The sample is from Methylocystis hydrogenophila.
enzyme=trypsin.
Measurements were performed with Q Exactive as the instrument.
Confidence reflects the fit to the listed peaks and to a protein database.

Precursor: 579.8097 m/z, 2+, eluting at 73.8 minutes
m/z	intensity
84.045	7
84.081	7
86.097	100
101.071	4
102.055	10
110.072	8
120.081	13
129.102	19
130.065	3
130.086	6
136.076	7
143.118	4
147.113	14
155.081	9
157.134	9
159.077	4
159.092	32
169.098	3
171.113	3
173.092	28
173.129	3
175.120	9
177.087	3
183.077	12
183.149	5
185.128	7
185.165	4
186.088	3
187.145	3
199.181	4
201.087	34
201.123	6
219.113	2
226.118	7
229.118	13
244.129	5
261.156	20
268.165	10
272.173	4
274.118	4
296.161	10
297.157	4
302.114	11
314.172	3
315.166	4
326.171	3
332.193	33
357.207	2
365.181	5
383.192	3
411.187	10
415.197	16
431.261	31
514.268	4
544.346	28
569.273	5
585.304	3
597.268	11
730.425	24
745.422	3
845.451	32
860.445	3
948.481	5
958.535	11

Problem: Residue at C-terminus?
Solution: Lysine, i.e. K.

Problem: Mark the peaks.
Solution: 147.113 [y1]; 261.156 [y2]; 332.193 [y3]; 431.261 [y4]; 544.346 [y5]; 730.425 [y6]; 845.451 [y7]; 958.535 [y8]; 201.087 [b2]; 314.172 [b3]; 129.102 [y1-18]; 130.086 [y1-17]; 244.129 [y2-17]; 315.166 [y3-17]; 357.207 [y6-17^2]; 183.077 [b2-18]; 296.161 [b3-18]; 411.187 [b4-18]; 597.268 [b5-18]; 102.055 [a1]; 173.092 [a2]; 143.118 [internal-VA-28]; 157.134 [internal-AI-28]; 171.113 [internal-VA]; 185.128 [internal-AI]; 186.088 [internal-AN]; 201.123 [internal-ID-28]; 229.118 [internal-ID]; 274.118 [internal-DW-28]; 302.114 [internal-DW]; 415.197 [internal-IDW]; 514.268 [internal-DWLV]; 84.045 [immonium E-18]; 84.081 [immonium K-17]; 86.097 [immonium L/I]; 159.092 [immonium W]

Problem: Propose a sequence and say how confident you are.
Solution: EAIDWLVANK (confidence 99%)

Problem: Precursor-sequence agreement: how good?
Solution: Theoretical m/z = 579.8113, thus error = -2.8 ppm.